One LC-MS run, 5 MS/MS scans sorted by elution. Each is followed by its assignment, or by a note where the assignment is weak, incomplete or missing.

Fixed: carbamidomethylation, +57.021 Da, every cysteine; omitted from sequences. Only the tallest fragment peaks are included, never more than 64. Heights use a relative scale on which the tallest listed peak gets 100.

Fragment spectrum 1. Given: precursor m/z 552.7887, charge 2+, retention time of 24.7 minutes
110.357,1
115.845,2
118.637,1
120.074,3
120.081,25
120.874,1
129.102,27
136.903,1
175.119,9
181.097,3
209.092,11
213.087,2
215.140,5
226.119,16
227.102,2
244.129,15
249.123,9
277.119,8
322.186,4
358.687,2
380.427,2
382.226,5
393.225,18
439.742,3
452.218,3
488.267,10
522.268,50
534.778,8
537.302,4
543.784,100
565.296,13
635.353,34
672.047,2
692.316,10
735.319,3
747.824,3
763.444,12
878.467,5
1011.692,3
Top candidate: EPDKIEAFR, probability 99%
Identified fragments:
* 175.119 = y1
* 322.186 = y2
* 393.225 = y3
* 522.268 = y4
* 635.353 = y5
* 763.444 = y6
* 382.226 = y6++
* 878.467 = y7
* 439.742 = y7++
* 488.267 = y8++
* 227.102 = b2
* 209.092 = b2-H2O
* 452.218 = b4-H2O
* 565.296 = b5-H2O
* 543.784 = precursor-H2O++
* 213.087 = internal-PD
* 244.129 = internal-DK
* 120.081 = Imm-F

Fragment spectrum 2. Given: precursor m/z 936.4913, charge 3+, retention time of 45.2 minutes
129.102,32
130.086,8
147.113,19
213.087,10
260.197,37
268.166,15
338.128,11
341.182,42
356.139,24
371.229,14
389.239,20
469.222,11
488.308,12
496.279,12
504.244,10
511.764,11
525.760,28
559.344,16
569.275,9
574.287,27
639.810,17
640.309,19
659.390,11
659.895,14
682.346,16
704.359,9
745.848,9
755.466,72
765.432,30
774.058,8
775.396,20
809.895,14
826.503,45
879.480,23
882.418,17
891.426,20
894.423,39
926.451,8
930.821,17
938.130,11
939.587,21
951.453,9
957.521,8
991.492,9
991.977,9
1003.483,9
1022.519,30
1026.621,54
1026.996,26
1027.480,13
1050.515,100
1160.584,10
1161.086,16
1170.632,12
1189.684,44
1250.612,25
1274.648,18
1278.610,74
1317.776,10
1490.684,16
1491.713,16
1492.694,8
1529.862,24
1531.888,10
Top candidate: MSHLGRPDGVPMPDKYSLAPVAVELK, probability 99%
Identified fragments:
* 147.113 = y1
* 260.197 = y2
* 389.239 = y3
* 488.308 = y4
* 559.344 = y5
* 755.466 = y7
* 826.503 = y8
* 939.587 = y9
* 1026.621 = y10
* 1189.684 = y11
* 1317.776 = y12
* 659.390 = y12++
* 1529.862 = y14
* 765.432 = y14++
* 879.480 = y16++
* 957.521 = y18++
* 356.139 = b3
* 469.222 = b4
* 682.346 = b6
* 894.423 = b8
* 951.453 = b9
* 1050.515 = b10
* 525.760 = b10++
* 574.287 = b11++
* 1278.610 = b12
* 639.810 = b12++
* 1490.684 = b14
* 745.848 = b14++
* 809.895 = b15++
* 891.426 = b16++
* 991.492 = b18++
* 1026.996 = b19++
* 1160.584 = b22++
* 1274.648 = b24++
* 129.102 = y1-H2O
* 130.086 = y1-NH3
* 371.229 = y3-H2O
* 338.128 = b3-H2O
* 882.418 = b16-H2O++
* 1022.519 = a10
* 1250.612 = a12
* 930.821 = precursor-NH3+++
* 213.087 = internal-PD
* 268.166 = internal-APV
* 341.182 = internal-PDK
* 496.279 = internal-PVAVE
* 504.244 = internal-PDKY
* 569.275 = internal-PMPDK
* 704.359 = internal-PDKYSL
* 640.309 = b12++ 13C
* 659.895 = y12++ 13C
* 1161.086 = b22++ 13C

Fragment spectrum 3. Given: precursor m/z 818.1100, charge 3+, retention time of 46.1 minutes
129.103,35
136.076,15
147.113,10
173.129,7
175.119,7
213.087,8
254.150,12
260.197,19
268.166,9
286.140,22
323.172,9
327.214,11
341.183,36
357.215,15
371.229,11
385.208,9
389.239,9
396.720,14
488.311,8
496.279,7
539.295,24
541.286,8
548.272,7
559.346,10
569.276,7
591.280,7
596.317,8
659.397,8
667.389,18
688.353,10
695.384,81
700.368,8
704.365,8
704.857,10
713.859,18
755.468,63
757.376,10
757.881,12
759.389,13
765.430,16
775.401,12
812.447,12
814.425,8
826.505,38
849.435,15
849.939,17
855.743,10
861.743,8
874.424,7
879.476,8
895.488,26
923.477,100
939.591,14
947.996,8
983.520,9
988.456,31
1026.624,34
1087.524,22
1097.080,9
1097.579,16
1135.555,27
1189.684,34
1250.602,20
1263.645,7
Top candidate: LGRPDGVPMPDKYSLAPVAVELK, probability 90%
Identified fragments:
* 147.113 = y1
* 260.197 = y2
* 389.239 = y3
* 488.311 = y4
* 559.346 = y5
* 755.468 = y7
* 826.505 = y8
* 939.591 = y9
* 1026.624 = y10
* 1189.684 = y11
* 659.397 = y12++
* 765.430 = y14++
* 879.476 = y16++
* 327.214 = b3
* 539.295 = b5
* 596.317 = b6
* 695.384 = b7
* 396.720 = b8++
* 923.477 = b9
* 1135.555 = b11
* 1263.645 = b12
* 713.859 = b13++
* 757.376 = b14++
* 849.435 = b16++
* 1097.080 = b21++
* 129.103 = y1-H2O
* 371.229 = y3-H2O
* 775.401 = b8-NH3
* 704.857 = b13-H2O++
* 667.389 = a7
* 895.488 = a9
* 812.447 = precursor-NH3+++
* 213.087 = internal-PD
* 254.150 = internal-GVP
* 268.166 = internal-APV
* 341.183 = internal-PDK
* 496.279 = internal-PVAVE
* 569.276 = internal-PMPDK
* 591.280 = internal-PDKYS
* 704.365 = internal-PDKYSL
* 136.076 = Imm-Y
* 757.881 = b14++ 13C
* 849.939 = b16++ 13C
* 1097.579 = b21++ 13C

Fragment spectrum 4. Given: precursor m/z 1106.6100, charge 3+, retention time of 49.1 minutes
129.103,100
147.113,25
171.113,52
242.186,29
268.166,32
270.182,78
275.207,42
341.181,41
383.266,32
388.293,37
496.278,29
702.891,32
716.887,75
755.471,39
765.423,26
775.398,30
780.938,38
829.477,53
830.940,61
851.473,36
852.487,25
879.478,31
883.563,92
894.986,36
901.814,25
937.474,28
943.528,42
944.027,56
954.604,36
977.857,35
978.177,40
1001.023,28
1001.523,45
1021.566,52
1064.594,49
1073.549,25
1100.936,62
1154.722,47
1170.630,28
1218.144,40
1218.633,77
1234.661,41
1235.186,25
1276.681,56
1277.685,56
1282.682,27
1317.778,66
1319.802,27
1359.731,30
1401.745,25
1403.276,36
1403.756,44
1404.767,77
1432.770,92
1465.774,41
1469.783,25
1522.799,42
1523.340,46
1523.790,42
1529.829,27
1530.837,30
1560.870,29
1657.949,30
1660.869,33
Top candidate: no peptide assigned

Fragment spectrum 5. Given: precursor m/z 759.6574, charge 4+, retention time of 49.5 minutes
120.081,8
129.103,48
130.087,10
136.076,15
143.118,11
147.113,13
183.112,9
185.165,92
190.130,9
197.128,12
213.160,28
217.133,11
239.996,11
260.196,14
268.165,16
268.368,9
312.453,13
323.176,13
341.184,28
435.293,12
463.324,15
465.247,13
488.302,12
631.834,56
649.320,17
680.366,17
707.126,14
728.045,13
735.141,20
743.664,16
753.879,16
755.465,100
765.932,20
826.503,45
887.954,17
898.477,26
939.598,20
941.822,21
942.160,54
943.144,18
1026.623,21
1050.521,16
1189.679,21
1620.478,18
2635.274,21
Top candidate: VLMSHLGRPDGVPM[+15.9949]PDKYSLAPVAVELK, probability 90%
Identified fragments:
* 147.113 = y1
* 260.196 = y2
* 488.302 = y4
* 755.465 = y7
* 826.503 = y8
* 939.598 = y9
* 1026.623 = y10
* 1189.679 = y11
* 941.822 = y26+++
* 213.160 = b2
* 631.834 = b12++
* 680.366 = b13++
* 753.879 = b14++
* 129.103 = y1-H2O
* 130.087 = y1-NH3
* 185.165 = a2
* 197.128 = internal-VP
* 268.165 = internal-APV
* 341.184 = internal-PDK
* 136.076 = Imm-Y
* 942.160 = y26+++ 13C

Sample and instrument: The specimen is from Homo sapiens. Fragmentation technique: HCD.